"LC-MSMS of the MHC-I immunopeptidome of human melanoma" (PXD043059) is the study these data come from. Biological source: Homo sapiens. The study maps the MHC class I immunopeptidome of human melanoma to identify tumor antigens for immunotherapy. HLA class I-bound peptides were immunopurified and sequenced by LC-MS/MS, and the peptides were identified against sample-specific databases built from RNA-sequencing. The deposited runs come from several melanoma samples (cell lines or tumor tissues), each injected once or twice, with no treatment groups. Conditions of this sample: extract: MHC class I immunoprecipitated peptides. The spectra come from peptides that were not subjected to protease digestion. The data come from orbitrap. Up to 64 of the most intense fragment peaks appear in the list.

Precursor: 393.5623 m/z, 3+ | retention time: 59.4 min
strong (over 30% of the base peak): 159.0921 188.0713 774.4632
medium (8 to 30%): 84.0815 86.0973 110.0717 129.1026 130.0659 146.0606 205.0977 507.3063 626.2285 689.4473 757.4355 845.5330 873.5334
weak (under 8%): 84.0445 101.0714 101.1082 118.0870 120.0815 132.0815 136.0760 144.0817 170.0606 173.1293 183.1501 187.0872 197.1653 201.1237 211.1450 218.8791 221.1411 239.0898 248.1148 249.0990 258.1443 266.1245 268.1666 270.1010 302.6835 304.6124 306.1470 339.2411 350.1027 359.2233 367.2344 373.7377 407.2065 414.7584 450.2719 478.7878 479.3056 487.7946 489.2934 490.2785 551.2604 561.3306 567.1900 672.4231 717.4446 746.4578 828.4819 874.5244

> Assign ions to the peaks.
m/z 205.0977: y1
m/z 306.1470: y2
m/z 507.3063: b4
m/z 302.6835: b5++
m/z 717.4446: b6
m/z 359.2233: b6++
m/z 774.4632: b7
m/z 873.5334: b8
m/z 487.7946: b9++
m/z 187.0872: y1-H2O
m/z 489.2934: b4-H2O
m/z 490.2785: b4-NH3
m/z 757.4355: b7-NH3
m/z 478.7878: b9-H2O++
m/z 101.1082: a1
m/z 689.4473: a6
m/z 845.5330: a8
m/z 173.1293: VT-CO internal
m/z 183.1501: PL-CO internal
m/z 201.1237: VT internal
m/z 211.1450: PL internal
m/z 258.1443: GVT internal
m/z 266.1245: QH internal
m/z 268.1666: PLG internal
m/z 367.2344: PLGV internal
m/z 84.0445: immonium Q-NH3
m/z 84.0815: immonium K-NH3
m/z 86.0973: immonium L/I
m/z 101.0714: immonium Q
m/z 110.0717: immonium H
m/z 159.0921: immonium W

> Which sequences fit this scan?
KLQHPLGVTW (99%)

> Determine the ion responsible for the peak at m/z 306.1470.
At m/z 306.1470: y2, corresponding to the last 2 residues (TW), charge 1+.

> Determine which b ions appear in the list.
b4, b5, b6, b7, b8 and b9.

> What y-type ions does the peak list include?
y1 and y2.